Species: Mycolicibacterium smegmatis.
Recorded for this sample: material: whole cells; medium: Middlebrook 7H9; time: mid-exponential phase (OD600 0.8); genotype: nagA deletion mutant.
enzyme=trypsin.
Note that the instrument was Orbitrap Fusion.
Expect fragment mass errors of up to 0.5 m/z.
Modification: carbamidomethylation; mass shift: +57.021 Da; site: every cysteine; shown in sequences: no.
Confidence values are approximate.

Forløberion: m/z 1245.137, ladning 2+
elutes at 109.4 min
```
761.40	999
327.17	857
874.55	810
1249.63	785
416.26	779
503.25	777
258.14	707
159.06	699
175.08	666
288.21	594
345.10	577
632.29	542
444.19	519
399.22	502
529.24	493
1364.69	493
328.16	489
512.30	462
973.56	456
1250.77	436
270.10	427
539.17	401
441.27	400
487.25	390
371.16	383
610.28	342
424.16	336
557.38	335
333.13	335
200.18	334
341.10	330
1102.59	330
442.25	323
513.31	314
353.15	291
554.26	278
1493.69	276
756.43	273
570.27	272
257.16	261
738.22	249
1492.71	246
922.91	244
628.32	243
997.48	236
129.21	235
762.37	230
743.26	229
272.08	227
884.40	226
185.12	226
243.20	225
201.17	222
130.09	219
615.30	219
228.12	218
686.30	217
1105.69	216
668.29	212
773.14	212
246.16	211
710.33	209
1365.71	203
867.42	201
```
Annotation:
175.08  y1
246.16  y2
333.13  y3
503.25  y5
632.29  y6
761.40  y7
874.55  y8
973.56  y9
1102.59  y10
1249.63  y11
1364.69  y12
1492.71  y14
288.21  b2
345.10  b3
444.19  b4
557.38  b5
628.32  b6
756.43  b7
884.40  b8
997.48  b9
228.12  y2-H2O
615.30  y6-NH3
743.26  y7-H2O
270.10  b2-H2O
327.17  b3-H2O
610.28  b6-H2O
867.42  b8-NH3
416.26  a4
762.37  y7 13C
1250.77  y11 13C
1365.71  y12 13C
1493.69  y14 13C
Best hit: WTGVLAQQLGADFEVIEEGLSAR 99%
Formula: C111H173N29O36
Source protein: Lipolytic enzyme, G-D-S-L (MSMEG_6317, A0R5U7)
Taxon: Mycolicibacterium smegmatis